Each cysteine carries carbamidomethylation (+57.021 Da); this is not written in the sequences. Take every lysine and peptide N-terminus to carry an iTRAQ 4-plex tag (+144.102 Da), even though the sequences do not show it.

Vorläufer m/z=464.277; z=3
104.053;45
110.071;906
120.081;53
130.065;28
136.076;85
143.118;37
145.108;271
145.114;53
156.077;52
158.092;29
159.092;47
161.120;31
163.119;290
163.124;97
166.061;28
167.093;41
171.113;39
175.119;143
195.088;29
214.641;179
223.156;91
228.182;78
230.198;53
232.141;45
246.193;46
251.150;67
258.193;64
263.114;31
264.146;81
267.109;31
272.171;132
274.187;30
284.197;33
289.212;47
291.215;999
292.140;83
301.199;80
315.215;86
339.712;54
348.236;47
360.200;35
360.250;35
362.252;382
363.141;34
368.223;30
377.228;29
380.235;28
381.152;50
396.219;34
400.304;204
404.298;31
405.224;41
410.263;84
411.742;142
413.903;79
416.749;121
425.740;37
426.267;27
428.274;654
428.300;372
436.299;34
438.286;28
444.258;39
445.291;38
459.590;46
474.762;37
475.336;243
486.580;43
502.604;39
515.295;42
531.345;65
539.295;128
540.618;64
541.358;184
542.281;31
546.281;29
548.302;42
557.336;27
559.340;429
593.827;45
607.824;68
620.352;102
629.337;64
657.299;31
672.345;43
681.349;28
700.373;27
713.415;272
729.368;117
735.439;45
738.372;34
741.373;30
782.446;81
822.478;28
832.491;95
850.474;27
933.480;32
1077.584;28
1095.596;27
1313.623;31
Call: IGIMPGHIHK
Confidence: high
Molecular formula: C58[13C]6H107N17[15N]2O13S
Calculated mass: 1389.8158 Da
Share of listed intensity explained: 58%
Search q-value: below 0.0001
Protein's organism: Mus musculus
Order not shown by the fragments: none
Assigned peaks:
291.215 y1+
428.274 y2+
214.641 y2++
541.358 y3+
339.712 y4++
735.439 y5+
368.223 y5++
832.491 y6+
416.749 y6++
258.193 b1+
315.215 b2+
428.300 b3+
559.340 b4+
713.415 b6+
850.474 b7+
425.740 b7++
274.187 y1-NH3+
410.263 y2-H2O+
230.198 a1+
400.304 a3+
531.345 a4+
822.478 a7+
143.118 internal-GI-CO
167.093 internal-GH-CO
171.113 internal-GI
195.088 internal-GH
223.156 internal-HI-CO
251.150 internal-HI
292.140 internal-PGH
405.224 internal-PGHI
542.281 internal-PGHIH
104.053 M immonium
110.071 H immonium
145.108 whole tag

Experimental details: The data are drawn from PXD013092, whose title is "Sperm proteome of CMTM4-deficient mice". Organism(s): Mus musculus. Sample details: material: sperm; itraq mix: Cmtm4 knockout and wild type. The digesting enzyme was trypsin. Instrument | Q Exactive.